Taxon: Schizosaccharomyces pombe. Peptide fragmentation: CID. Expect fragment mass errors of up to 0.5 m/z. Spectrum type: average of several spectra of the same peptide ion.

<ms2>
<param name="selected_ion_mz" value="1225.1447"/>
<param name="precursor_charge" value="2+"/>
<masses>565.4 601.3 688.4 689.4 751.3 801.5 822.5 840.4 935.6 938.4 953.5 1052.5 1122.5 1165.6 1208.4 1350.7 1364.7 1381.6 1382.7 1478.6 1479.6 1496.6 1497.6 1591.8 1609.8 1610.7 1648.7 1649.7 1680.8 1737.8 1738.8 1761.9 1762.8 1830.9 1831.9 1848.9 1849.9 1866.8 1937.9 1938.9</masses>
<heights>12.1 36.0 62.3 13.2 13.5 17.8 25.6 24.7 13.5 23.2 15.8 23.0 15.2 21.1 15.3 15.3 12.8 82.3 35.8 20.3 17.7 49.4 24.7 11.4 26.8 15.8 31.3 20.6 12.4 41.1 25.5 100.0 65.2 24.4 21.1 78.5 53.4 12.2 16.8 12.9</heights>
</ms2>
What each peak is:
* 601.3 = y5
* 688.4 = y6 +S
* 801.5 = y7 +I
* 938.4 = y8 +H
* 1052.5 = y9 +N
* 1165.6 = y10 +L
* 1381.6 = y12 +SE
* 1496.6 = y13 +D
* 1609.8 = y14 +I
* 1680.8 = y15 +A
* 1737.8 = y16 +G
* 1866.8 = y17 +E
* 1937.9 = y18 +A
* 840.4 = b9
* 953.5 = b10 +I
* 1648.7 = b16
* 1761.9 = b17 +I
* 1848.9 = b18 +S
* 1364.7 = y12-NH3
* 1478.6 = y13-H2O
* 1591.8 = y14-H2O
* 565.4 = b6-H2O
* 751.3 = b8-H2O
* 822.5 = b9-H2O
* 935.6 = b10-H2O
* 1830.9 = b18-H2O
* 689.4 = y6 M+1
* 1382.7 = y12 M+1
* 1497.6 = y13 M+1
* 1610.7 = y14 M+1
* 1649.7 = b16 M+1
* 1738.8 = y16 M+1
* 1762.8 = b17 M+1
* 1849.9 = b18 M+1
* 1938.9 = y18 M+1
Proposed sequence: SIVIVAEGAIDSELNHISPEDIK, confident, 99%
Mods: none
Elemental formula: C107H177N27O38
Calculated monoisotopic mass: 2448.2748 Da
Share of listed intensity explained: 93%
Cleavages seen: 13 of 22
From protein: ATP-dependent 6-phosphofructokinase (pfk1, O42938)
Protein positions: 438-460
Protein's organism: Schizosaccharomyces pombe
Residues whose order the peaks leave open: S1-V5, S12-E13, P19-K23